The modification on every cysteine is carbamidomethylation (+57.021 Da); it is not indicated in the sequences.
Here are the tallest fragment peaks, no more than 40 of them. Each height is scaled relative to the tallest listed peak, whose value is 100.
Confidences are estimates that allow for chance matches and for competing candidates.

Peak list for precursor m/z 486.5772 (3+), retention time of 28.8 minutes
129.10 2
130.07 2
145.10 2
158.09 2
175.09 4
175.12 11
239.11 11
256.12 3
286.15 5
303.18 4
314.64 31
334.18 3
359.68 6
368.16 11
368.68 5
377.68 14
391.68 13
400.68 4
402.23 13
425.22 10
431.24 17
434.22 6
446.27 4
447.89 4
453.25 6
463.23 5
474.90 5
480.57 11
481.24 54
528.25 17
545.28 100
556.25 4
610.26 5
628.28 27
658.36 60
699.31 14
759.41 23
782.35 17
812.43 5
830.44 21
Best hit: HTEIM[+15.9949]ATINQQR (99%)
Mods: oxidation on M5 | Precursor error: +0.3 ppm | Explained intensity: 84% | Bond coverage: 10 of 11 | Order not fixed by the main ion series: H1-T2
Assignments:
y4 545.28
y5 658.36
b4 481.24
b5 2+ 314.64
b5 628.28
y6 759.41
y7 830.44
b7-H2O 782.35
y3 431.24
y4-NH3 528.25
b6 699.31
b7-H2O 2+ 391.68
y1 175.12
precursor-H2O 3+ 480.57
b2 239.11
b3 368.16
a4 453.25
b4-H2O 463.23
y2-NH3 286.15
b5-H2O 610.26
y7-H2O 812.43
b7 2+ 400.68
y2 303.18
y1-NH3 158.09

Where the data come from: Proteins were cut into peptides with trypsin. Instrument: Q Exactive; fragmentation: HCD.